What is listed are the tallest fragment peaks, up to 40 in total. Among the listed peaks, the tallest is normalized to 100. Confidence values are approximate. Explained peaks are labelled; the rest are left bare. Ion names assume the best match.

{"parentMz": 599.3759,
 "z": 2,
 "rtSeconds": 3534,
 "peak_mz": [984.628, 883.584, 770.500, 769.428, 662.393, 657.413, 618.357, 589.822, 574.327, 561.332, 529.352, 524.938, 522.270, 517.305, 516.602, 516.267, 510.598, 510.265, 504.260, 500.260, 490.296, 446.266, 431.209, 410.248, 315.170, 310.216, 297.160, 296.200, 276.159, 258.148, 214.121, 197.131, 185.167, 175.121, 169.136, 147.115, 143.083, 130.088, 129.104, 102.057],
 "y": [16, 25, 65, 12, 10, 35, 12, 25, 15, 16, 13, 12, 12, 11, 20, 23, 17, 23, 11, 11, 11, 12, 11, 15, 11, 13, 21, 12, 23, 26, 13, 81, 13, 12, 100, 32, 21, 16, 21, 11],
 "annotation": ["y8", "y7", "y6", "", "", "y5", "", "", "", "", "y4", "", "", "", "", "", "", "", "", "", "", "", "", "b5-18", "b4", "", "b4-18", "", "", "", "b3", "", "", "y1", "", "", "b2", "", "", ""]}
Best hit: AAATIIQQILR, probability 99%
Modified residues: none | Chemical formula: C53H96N16O15 | Calculated monoisotopic mass: 1196.7241 Da | Mass error: +11.0 ppm | Cleavages seen: 7 of 10 | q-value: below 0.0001 | Observed mass: 1196.737 Da | Order not shown by the fragments: Q8-L10

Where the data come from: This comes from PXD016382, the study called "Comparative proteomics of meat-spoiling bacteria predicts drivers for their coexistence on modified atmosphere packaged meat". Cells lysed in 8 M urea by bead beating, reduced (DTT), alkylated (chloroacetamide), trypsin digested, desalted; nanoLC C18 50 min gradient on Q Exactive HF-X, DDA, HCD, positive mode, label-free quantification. Recorded for this sample: material: bacterial cells; medium: meat simulation medium; time: exponential growth phase. The proteins underwent trypsin digestion. How were the spectra acquired? On Q Exactive HF-X, using HCD.